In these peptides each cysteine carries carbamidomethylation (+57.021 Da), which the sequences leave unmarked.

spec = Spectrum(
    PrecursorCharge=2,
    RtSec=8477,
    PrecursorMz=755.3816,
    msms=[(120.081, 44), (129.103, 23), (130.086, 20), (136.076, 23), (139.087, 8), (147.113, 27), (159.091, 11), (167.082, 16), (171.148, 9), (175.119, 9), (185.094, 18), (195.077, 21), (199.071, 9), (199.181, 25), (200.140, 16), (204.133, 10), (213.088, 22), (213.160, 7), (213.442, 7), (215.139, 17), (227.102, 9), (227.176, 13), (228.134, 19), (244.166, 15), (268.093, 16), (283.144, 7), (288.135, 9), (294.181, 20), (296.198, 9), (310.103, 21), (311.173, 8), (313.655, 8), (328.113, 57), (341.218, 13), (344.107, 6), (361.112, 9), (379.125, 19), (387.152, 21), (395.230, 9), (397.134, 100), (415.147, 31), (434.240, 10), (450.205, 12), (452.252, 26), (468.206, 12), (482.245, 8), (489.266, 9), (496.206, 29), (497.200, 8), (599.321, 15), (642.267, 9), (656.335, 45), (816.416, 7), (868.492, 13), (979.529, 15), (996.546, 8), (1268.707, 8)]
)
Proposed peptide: [Delta:H(2)C(2)]-EGDSVQLVGFGTFK
Match confidence: 85%
Lower-ranked matches: nothing close
Theoretical neutral mass: 1508.7511 Da | Intensity explained: 66% | Cleavages seen: 11 of 13 | Taxon: Proteus mirabilis | Observed mass: 1508.749 Da | Residues the ladder does not order: E1-G2, L7-V8
Explained peaks:
120.081 imm. F
129.103 y1-H2O
130.086 y1-NH3
147.113 y1
185.094 a2
195.077 b2-H2O
200.140 internal-VQ-CO
213.088 b2
213.160 internal-LV
228.134 internal-VQ
294.181 y2
310.103 b3-H2O
328.113 b3
341.218 internal-VQL
387.152 a4
395.230 y3
397.134 b4-H2O
415.147 b4
434.240 y4-H2O
452.252 y4
496.206 b5-H2O
599.321 y5
642.267 b6
656.335 y6
868.492 y8
979.529 y9-NH3
996.546 y9

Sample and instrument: Organisms in this study: Candida albicans and Proteus mirabilis HI4320. Conditions of this sample: strain: HI4320; medium: KBM cell culture medium; treatment: none (unconditioned medium); time: 5 h. enzyme=trypsin. Spectra from Q Exactive HF.